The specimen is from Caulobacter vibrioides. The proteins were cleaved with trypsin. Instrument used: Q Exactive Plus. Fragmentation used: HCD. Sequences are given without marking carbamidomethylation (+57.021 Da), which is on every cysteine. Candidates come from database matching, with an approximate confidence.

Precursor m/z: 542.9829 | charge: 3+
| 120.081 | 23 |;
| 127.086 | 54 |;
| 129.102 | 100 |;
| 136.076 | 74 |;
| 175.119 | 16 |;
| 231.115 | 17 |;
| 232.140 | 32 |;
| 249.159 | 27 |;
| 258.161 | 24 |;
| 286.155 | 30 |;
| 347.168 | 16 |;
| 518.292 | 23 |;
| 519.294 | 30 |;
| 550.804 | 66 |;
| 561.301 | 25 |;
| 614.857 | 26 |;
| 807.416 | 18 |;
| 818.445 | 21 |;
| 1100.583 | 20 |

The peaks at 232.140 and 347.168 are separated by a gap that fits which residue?
The observed gap, 115.028, agrees with the residue mass of asparagine (N) with deamidation, 115.027.

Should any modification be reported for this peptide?
Yes, record deamidation on N13.

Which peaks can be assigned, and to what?
175.119 → y1
232.140 → y2
258.161 → a2
286.155 → b2
347.168 → y3
550.804 → y11++
561.301 → y5
614.857 → y12++
818.445 → y8

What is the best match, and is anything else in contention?
1) VWIKPGKGSITIN[Deamidated]GR [98%]

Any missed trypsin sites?
Missed cleavage count: 1; located after K7.